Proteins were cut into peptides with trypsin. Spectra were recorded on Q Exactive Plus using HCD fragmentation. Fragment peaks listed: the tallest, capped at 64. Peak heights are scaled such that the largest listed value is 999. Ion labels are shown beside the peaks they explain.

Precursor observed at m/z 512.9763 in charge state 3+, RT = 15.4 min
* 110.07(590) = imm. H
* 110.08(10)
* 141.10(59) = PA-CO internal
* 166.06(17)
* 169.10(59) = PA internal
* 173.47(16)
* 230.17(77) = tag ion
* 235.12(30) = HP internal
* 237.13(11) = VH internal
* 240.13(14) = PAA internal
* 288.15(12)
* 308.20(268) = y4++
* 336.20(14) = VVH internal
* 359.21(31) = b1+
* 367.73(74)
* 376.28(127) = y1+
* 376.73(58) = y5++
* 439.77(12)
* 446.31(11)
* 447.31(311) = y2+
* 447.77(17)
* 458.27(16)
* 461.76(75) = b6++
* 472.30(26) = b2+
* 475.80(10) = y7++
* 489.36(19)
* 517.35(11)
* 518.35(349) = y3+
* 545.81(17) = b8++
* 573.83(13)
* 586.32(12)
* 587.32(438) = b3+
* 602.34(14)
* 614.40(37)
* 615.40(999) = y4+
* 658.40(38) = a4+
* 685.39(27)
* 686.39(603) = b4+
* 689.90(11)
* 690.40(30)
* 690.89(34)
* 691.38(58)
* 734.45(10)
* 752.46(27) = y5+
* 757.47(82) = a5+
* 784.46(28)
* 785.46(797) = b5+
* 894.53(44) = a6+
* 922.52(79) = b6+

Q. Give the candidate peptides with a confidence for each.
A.
#1 (tmt)-ELDVVHPAAK(tmt)	99%

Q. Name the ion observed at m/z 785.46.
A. m/z 785.46 is due to b5+, that is, the first 5 residues (ELDVV), charge 1+.

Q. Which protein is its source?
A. T-complex protein 1 subunit theta-like protein (CTHT_0026160, G0S6B5, Chaetomium thermophilum), residues 74 to 83.

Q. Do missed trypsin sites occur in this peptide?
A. It has none.

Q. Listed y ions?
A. y1, y2, y3, y4, y5 and y7.